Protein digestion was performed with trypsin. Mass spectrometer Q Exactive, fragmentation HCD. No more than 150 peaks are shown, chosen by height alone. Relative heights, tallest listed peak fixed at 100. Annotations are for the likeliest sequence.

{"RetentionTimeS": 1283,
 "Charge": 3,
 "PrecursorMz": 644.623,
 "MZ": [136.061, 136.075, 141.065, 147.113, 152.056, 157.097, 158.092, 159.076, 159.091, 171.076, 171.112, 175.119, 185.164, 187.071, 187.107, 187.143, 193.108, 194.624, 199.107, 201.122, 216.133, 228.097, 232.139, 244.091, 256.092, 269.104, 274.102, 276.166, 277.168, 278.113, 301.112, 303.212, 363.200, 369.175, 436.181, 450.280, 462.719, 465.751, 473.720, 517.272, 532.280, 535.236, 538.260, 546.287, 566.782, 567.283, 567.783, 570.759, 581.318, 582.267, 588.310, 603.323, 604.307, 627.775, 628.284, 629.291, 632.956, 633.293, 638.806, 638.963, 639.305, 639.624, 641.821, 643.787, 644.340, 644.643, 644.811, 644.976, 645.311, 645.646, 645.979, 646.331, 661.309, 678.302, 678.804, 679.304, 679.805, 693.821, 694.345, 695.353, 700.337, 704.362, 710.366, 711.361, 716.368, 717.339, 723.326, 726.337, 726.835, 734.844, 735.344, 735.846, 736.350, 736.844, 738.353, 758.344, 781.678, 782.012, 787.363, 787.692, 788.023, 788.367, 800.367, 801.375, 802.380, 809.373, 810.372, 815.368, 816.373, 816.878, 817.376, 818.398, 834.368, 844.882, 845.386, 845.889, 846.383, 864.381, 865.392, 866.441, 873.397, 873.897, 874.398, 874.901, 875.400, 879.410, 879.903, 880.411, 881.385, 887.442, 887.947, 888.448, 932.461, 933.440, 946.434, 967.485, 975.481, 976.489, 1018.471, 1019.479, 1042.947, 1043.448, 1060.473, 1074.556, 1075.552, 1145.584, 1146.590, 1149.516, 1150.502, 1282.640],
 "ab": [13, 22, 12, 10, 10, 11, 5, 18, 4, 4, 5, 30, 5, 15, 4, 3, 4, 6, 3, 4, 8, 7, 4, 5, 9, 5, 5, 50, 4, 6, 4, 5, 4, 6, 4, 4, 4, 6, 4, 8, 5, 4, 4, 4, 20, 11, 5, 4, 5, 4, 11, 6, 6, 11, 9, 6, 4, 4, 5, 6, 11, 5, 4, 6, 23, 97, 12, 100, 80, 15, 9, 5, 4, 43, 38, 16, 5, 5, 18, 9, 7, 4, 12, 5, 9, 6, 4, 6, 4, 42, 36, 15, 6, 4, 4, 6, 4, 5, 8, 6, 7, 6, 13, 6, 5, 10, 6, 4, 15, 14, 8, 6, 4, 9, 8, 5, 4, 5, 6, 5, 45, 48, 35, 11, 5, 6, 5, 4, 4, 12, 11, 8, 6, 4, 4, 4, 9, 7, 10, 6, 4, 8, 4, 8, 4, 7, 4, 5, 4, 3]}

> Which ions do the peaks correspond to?
873.897 (y15^2 isotope) | 873.397 (y15^2) | 678.302 (b7) | 734.844 (y12^2) | 735.344 (y12^2 isotope) | 874.398 (y15^2 2nd isotope) | 175.119 (y1) | 136.075 (imm(Y)) | 159.076 (a2) | 679.304 (b7 isotope) | 816.373 (y13^2) | 187.071 (b2) | 735.846 (y12^2 2nd isotope) | 816.878 (y13^2 isotope) | 874.901 (y15^2 3rd isotope) | 627.775 (y10^2) | 256.092 (internal-SEG-18) | 844.882 (y14^2) | 817.376 (y13^2 2nd isotope) | 845.386 (y14^2 isotope) | 736.350 (y12^2 3rd isotope) | 278.113 (internal-GGY) | 726.337 (y12-17^2) | 158.092 (y1-17) | 274.102 (internal-SEG) | 244.091 (b3) | 864.381 (y15-18^2) | 845.889 (y14^2 2nd isotope) | 301.112 (b4) | 462.719 (y7^2) | 582.267 (y4) | 846.383 (y14^2 3rd isotope) | 726.835 (y12-17^2 isotope) | 570.759 (y9^2)

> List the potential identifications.
GEGGYLTNSEGERFMER
Probability correct: 99%

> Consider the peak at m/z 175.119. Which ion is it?
The ion observed at m/z 175.119 is y1. It represents the last residue (R), charge 1+.

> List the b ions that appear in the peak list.
b2, b3, b4 and b7.

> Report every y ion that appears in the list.
y1, y4, y7, y9, y10, y12, y13, y14 and y15.

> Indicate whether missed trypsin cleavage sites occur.
1; cleavage was missed after R13.